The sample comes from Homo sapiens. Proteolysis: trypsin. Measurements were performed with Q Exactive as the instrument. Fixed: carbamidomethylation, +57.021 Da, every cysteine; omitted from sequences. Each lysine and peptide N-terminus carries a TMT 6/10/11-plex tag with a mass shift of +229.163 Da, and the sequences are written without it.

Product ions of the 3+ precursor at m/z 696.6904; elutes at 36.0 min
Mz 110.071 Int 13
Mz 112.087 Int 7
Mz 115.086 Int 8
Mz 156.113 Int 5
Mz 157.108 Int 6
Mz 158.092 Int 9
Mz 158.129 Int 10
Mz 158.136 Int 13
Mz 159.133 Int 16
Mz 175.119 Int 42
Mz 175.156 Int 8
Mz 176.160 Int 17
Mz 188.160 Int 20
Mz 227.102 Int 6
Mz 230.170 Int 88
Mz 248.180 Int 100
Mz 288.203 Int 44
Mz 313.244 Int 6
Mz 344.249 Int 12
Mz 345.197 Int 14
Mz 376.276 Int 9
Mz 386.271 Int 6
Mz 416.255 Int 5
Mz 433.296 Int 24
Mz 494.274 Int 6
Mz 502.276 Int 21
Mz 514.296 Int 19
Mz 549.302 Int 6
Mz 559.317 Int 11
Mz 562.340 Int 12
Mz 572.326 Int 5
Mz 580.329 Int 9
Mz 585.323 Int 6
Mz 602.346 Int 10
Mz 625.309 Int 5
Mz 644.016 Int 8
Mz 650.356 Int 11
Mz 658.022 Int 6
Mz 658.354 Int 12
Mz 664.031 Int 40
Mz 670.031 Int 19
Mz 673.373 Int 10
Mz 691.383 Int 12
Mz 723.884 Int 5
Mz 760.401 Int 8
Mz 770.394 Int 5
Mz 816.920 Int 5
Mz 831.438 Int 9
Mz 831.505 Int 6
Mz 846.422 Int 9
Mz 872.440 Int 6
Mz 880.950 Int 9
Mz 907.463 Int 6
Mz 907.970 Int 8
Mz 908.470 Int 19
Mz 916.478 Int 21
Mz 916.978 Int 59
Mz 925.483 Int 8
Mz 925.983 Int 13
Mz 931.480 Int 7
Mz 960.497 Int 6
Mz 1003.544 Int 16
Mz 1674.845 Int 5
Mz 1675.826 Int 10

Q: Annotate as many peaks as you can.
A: y1 at 376.276; y2 at 433.296; y3 at 562.340; y4 at 691.383; y11^2 at 872.440; b1 at 345.197; b3 at 831.505; b3^2 at 416.255; b5 at 1003.544; b5^2 at 502.276; b6^2 at 580.329; y4-H2O at 673.373; y5-H3PO4 at 760.401; y6-H3PO4 at 831.438; y7-H3PO4^2 at 494.274; b8-H3PO4^2 at 650.356; prec-H3PO4^3 at 664.031; imm. R-NH3 at 112.087; tag ion at 230.170

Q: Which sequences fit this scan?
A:
- DKEGDRAS[Phospho]EEGK (almost certain, 99%)

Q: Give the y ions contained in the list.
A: y1, y2, y3, y4 and y11.

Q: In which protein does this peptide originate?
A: E3 ubiquitin-protein ligase HUWE1 (HUWE1, Q7Z6Z7), residues 2045 to 2056.